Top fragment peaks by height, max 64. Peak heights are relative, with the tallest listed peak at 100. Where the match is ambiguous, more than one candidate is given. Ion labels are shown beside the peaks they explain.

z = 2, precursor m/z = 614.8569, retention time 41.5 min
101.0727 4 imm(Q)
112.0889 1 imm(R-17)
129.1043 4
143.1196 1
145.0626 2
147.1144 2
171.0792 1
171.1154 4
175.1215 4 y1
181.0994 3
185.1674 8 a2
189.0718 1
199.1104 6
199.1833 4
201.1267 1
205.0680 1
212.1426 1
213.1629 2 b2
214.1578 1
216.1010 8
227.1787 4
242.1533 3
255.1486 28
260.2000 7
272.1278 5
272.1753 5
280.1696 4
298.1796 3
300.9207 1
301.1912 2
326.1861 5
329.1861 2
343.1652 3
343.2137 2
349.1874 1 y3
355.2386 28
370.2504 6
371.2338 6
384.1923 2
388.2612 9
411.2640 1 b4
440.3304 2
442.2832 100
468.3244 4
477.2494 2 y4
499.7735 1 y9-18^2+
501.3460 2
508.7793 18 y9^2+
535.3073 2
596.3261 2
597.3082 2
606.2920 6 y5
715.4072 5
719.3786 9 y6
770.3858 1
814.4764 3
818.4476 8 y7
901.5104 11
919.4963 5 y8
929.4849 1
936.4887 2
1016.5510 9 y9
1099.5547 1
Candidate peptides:
1) LVPTVIEQSSR [very high, 99%]
Formula: C53H93N15O18
Matched intensity: 21%
Backbone bonds with an ion: 8 of 10
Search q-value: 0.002
Precursor neutral mass: 1227.699 Da
Specificity: one end was not made by the enzyme
Stretches of unproven order: L1-V2

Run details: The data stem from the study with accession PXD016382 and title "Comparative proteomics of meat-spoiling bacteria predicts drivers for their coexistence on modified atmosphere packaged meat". The sample: material: bacterial cells; medium: meat simulation medium; time: exponential growth phase. Digestion enzyme: trypsin. The instrument in this experiment was Q Exactive HF-X; ions were fragmented by HCD.